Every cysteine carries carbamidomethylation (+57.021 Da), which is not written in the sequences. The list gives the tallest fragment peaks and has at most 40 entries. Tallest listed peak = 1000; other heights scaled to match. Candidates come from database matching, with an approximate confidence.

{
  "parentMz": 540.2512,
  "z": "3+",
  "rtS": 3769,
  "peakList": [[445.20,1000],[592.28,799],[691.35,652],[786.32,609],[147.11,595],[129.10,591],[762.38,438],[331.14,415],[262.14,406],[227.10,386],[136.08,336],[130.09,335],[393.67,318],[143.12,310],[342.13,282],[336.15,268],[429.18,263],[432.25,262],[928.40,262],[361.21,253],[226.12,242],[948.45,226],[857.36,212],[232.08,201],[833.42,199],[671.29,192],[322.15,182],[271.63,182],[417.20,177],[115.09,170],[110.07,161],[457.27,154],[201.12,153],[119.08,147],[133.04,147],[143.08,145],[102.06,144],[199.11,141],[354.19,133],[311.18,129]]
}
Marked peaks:
mz,ion
147.11,y(1)
262.14,y(2)
361.21,y(3)
432.25,y(4)
592.28,y(5)
691.35,y(6)
762.38,y(7)
833.42,y(8)
948.45,y(9)
445.20,b(4)
271.63,b(5)^2
671.29,b(6)
336.15,b(6)^2
786.32,b(7)
393.67,b(7)^2
857.36,b(8)
429.18,b(8)^2
928.40,b(9)
129.10,y(1)-H2O
130.09,y(1)-NH3
417.20,a(4)
115.09,int AA-CO
143.08,int AA
199.11,int PE-CO
227.10,int PE
232.08,int CA
331.14,int AVC
342.13,int PED
102.06,imm E
133.04,imm C(cam)
Possible sequences:
  ARGCPEDAAVCAVDK (99%)
Elemental formula: C64H107N21O24S2; Calculated monoisotopic mass: 1617.7239 Da; Species: Homo sapiens; Precursor neutral mass: 1617.732 Da

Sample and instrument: Sample from Homo sapiens. The sample: material: colorectal tissue, microdissected cells (FFPE); clinical group: cancer. Protease: trypsin. The peptide ions were fragmented by HCD.